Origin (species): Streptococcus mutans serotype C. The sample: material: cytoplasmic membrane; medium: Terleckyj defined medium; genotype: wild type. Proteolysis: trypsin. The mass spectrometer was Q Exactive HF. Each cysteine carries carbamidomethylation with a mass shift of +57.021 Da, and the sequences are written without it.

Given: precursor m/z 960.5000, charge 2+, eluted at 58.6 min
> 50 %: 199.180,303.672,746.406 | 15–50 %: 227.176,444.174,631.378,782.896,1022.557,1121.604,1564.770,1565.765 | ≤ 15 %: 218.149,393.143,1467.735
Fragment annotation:
199.18: a_2
218.15: y_2
227.18: b_2
444.17: internal-PSSGD
631.38: y_6
746.41: y_7
782.90: y_15²⁺
1022.56: y_9
1467.74: y_14
Suggested sequence: LIEPSSGDVYIN[Deamidated]GKDIAK [90%]
Modifications: deamidation on N12
Theoretical neutral mass: 1918.9888 Da
Precursor mass error: -1.7 ppm
Bond coverage: 7 of 17
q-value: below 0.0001